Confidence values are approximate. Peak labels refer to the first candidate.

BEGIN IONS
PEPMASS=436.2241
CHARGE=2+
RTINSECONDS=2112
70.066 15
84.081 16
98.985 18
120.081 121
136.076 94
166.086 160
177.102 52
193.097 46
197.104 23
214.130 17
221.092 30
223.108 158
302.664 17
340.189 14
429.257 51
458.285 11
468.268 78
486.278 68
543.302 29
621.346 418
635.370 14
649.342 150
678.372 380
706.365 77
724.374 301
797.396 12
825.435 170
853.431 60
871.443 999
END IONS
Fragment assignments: y1 +F at 166.086, y2 +G at 223.108, b2 +GR at 214.130, b4 +SK at 429.257, b5 +G at 486.278, b6 +Y at 649.342, b7 +G at 706.365, y7-NH3 at 797.396, b2-NH3 at 197.104, b5-H2O at 468.268, a5 at 458.285, a6 at 621.346, a7 at 678.372, parent at 871.443, imm. K-NH3 at 84.081, imm. F at 120.081, imm. Y at 136.076
Possible identities:
#1 GRSKGYGF 0.99
Mods: none
Explained intensity: 79%

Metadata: Sample species: Homo sapiens. Survey of the MHC class I immunopeptidome of primary high-grade serous ovarian cancer tumors to find tumor-specific antigens, including those from non-exonic and aberrantly expressed sequences. Each tumor was analysed separately, with some tumors injected twice; there are no treatment or control groups. No digest: the peptides were measured without adding a protease. Mass spectrometer used: Q Exactive HF.